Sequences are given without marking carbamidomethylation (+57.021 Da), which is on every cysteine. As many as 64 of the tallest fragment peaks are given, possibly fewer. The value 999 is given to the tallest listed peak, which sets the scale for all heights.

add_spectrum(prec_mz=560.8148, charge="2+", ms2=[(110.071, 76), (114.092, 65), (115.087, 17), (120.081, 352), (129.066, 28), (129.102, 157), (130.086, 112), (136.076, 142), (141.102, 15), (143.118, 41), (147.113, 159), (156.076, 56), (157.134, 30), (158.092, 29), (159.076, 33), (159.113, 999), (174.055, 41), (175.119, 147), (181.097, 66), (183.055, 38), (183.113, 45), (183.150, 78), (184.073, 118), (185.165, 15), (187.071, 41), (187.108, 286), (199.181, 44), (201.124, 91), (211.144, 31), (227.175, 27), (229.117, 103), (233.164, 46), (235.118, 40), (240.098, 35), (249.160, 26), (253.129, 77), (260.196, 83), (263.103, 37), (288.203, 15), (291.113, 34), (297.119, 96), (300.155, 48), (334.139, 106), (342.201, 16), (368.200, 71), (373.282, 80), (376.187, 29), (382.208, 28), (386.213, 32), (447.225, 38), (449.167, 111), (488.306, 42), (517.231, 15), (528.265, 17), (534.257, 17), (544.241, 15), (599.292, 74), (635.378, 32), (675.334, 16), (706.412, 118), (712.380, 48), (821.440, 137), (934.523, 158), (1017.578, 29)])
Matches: {"SVLDAFDLLK": 0.99}
Mods: none; Chemical formula: C52H85N11O16; Precursor error: -2.3 ppm; Bond coverage: 8 of 9; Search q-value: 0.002; Measured neutral mass: 1119.615 Da; Stretches of unproven order: S1-V2
Fragment ions:
immonium F: 120.081
y1-H2O: 129.102
y1-NH3: 130.086
y1: 147.113
int(DA-CO): 159.076
a2: 159.113
int(DA): 187.071
b2: 187.108
int(LL-CO): 199.181
int(LD-CO): 201.124
int(LL): 227.175
int(LD): 229.117
y2: 260.196
int(FD): 263.103
int(LDA): 300.155
int(DAF): 334.139
int(DLL): 342.201
y3: 373.282
int(FDL): 376.187
int(LDAF): 447.225
int(DAFD): 449.167
y4: 488.306
y5: 635.378
y6: 706.412
y7: 821.440
y8: 934.523

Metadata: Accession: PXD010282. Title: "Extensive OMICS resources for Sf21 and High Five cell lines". Species in the dataset: Spodoptera frugiperda and Trichoplusia ni. Conditions of this sample: strain: Sf21; material: cells; extract: tryptic peptides, high pH reversed-phase prefractionated; method: MaxQuant Andromeda peak list, HCD FTMS. Enzyme used for proteolysis: trypsin. Fragments with a clear isotope pattern were recalculated as singly charged ions.